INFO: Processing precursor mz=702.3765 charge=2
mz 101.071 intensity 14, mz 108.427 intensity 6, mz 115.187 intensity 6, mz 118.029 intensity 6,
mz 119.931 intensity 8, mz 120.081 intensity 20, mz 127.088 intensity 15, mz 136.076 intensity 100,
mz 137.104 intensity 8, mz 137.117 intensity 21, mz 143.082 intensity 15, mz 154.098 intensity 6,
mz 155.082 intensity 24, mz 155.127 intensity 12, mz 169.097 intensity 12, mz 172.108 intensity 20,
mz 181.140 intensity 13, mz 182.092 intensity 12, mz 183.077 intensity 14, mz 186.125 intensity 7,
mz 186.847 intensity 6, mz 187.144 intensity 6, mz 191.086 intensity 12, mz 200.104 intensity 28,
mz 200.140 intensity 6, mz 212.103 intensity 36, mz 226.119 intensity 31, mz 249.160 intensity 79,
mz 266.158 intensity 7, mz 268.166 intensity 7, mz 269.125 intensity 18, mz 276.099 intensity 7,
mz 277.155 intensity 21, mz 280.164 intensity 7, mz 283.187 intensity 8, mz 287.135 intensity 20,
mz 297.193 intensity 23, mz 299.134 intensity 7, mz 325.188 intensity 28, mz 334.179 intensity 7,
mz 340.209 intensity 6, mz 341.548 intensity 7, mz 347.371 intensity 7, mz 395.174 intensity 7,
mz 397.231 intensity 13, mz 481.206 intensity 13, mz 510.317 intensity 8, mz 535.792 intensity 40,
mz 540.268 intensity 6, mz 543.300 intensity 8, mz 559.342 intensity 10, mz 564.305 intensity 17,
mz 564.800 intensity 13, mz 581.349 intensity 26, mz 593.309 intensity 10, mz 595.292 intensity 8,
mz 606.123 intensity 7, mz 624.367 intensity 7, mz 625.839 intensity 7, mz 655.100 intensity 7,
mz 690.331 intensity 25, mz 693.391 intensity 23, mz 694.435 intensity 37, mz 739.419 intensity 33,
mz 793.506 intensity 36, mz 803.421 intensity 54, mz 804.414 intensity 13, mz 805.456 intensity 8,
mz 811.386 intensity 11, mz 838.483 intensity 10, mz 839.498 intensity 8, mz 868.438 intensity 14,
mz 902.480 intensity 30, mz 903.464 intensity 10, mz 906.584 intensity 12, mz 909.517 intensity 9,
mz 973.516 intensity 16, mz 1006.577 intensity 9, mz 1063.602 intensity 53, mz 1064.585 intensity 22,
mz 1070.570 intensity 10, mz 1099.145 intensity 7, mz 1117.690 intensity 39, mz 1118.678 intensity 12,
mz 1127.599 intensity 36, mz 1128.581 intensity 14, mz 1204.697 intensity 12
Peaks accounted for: 181.14 (y1), 543.30 (y4), 690.33 (y5), 803.42 (y6), 902.48 (y7), 973.52 (y8), 1070.57 (y9), 535.79 (y9²⁺), 1127.60 (y10), 564.31 (y10²⁺), 277.16 (b2), 334.18 (b3), 397.23 (y3-H2O), 739.42 (y6-CH4SO), 1006.58 (y9-CH4SO), 1063.60 (y10-CH4SO), 249.16 (a2), 226.12 (int GPA), 268.17 (int LGP), 325.19 (int GPAV), 101.07 (immonium Q), 136.08 (immonium Y)
Best hit: YLGPAVLM[Oxidation]QAYR[Label:13C(6)]
Assignment confidence: very strong
Alternative assignments: nothing close
Mods: oxidation on M8 and a heavy SILAC label on R12
Elemental formula: C58[13C]6H100N16O17S
Share of listed intensity explained: 43%
From protein: Succinate dehydrogenase [ubiquinone] iron-sulfur subunit, mitochondrial (SDHB, P21912)

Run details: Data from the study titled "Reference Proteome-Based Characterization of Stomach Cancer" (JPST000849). The sample originates from Homo sapiens. Gastric cancer cell lysates mixed with a heavy SILAC-labelled reference proteome, digested, peptides fractionated, and fractions analysed by LC-MS/MS on a Q Exactive. The sample: strain: SNU-1; material: cells; health: stomach cancer; fraction: fraction 7. Digestion: trypsin. Instrument and fragmentation method: Q Exactive, HCD.